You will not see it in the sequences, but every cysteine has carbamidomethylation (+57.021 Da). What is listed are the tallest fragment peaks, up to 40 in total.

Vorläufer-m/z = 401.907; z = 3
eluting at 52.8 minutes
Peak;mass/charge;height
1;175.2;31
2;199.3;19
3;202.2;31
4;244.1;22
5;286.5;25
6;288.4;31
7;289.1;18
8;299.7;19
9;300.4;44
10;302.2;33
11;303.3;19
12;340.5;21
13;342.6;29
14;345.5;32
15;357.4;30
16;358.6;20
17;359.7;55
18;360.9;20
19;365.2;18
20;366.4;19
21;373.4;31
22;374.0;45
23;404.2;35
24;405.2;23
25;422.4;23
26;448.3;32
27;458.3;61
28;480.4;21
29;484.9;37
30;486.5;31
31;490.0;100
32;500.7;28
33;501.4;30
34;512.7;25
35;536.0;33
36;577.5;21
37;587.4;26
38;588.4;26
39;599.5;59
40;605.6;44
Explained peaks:
y4	458.3
y5 +F	605.6
y6²⁺ +I	359.7
b4	486.5
b5 +I	599.5
b5²⁺	300.4
b6²⁺ +F	374.0
y3-NH3 or b3-NH3	340.5
y3 or b3	357.4
Rank 1: SRLEIFTLPK
Certainty: 0.99
Theoretical neutral mass: 1202.7023 Da; Bonds covered: 3 of 9; Measured neutral mass: 1202.699 Da; Order not shown by the fragments: S1-E4, T7-K10

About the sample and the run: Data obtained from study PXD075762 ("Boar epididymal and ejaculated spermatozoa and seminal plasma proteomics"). Organism: Sus scrofa domesticus. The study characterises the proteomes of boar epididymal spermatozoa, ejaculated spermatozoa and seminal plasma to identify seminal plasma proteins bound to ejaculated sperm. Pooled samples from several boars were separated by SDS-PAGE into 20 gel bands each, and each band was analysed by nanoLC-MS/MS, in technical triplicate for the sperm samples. The peptides come from proteins digested with trypsin. Instrument and fragmentation method: LTQ Orbitrap Velos, CID. Low-resolution MS/MS; allow 0.5 m/z on fragment masses.